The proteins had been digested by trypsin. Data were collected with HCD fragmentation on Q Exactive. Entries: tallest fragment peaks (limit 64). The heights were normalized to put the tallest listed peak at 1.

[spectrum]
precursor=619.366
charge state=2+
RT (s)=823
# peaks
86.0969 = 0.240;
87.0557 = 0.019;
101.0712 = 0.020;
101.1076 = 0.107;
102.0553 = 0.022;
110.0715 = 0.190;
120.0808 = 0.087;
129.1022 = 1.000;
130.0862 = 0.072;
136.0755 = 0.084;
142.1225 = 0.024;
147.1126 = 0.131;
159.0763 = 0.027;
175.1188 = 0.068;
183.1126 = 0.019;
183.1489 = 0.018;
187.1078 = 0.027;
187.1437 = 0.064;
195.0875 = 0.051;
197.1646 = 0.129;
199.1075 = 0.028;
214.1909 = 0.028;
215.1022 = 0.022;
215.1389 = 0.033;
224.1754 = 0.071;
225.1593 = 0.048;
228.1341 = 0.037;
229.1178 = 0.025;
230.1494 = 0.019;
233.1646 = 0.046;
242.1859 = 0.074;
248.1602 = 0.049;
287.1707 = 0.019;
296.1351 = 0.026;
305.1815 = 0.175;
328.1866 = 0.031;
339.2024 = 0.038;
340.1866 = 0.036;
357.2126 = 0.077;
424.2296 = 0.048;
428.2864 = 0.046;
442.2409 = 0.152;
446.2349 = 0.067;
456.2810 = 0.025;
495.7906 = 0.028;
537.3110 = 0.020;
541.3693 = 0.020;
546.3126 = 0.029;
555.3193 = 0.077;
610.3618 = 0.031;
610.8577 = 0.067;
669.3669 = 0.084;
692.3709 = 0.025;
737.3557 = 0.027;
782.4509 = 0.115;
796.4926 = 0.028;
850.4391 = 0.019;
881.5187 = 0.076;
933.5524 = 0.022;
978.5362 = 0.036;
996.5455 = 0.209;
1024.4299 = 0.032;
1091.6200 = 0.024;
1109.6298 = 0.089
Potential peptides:
1. KLDVINLHGTK, very high, 99%
Backbone bonds with an ion: 10 of 10
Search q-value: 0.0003
Peak identities: y1 (147.1126) | y2 (248.1602) | y3 (305.1815) | y4 (442.2409) | y5 (555.3193) | y6 (669.3669) | y7 (782.4509) | y8 (881.5187) | y9 (996.5455) | y10 (1109.6298) | b2 (242.1859) | b3 (357.2126) | b4 (456.2810) | b7 (796.4926) | b8 (933.5524) | b9²⁺ (495.7906) | b10 (1091.6200) | b10²⁺ (546.3126) | y1-H2O (129.1022) | y1-NH3 (130.0862) | y2-H2O (230.1494) | y3-H2O (287.1707) | y4-H2O (424.2296) | y5-H2O (537.3110) | y9-H2O (978.5362) | b2-H2O (224.1754) | b2-NH3 (225.1593) | b3-H2O (339.2024) | b3-NH3 (340.1866) | a1 (101.1076) | a2 (214.1909) | a4 (428.2864) | precursor-H2O²⁺ (610.3618) | precursor-NH3²⁺ (610.8577) | GT internal (159.0763) | DV-CO internal (187.1078) | HG internal (195.0875) | DV internal (215.1022) | IN internal (228.1341) | LD internal (229.1178) | HGT internal (296.1351) | LDV internal (328.1866) | imm L/I (86.0969) | imm N (87.0557) | imm H (110.0715)